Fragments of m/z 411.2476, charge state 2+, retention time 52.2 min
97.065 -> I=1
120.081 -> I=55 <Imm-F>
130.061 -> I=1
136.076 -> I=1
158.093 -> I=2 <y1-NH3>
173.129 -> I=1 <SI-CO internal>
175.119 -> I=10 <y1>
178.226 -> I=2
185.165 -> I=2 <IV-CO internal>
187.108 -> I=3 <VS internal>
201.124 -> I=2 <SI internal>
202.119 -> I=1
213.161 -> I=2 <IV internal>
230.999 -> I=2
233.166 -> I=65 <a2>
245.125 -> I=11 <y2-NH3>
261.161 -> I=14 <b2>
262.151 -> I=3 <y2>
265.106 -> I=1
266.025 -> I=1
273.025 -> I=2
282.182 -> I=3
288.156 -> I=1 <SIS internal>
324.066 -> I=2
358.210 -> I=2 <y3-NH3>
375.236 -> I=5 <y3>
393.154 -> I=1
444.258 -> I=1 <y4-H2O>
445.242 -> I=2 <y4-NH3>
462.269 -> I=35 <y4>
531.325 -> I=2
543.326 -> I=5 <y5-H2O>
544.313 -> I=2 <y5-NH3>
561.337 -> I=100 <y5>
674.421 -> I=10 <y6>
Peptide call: FIVSISR (99%)
Error: -0.1 ppm | Bond coverage: 6 of 6 | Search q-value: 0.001 | Source protein: Calpain catalytic domain-containing protein (PBANKA_1335100, A0A509AX61) | Residues: 946-952 | Taxon: Plasmodium berghei | Measured neutral mass: 820.481 Da | Residues whose order the peaks leave open: none

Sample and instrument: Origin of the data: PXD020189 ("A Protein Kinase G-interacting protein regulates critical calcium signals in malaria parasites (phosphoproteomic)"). The sample is from Plasmodium berghei ANKA. Conditions of this sample: strain: ANKA. Proteins were proteolysed with trypsin. Acquired on Orbitrap Fusion Lumos.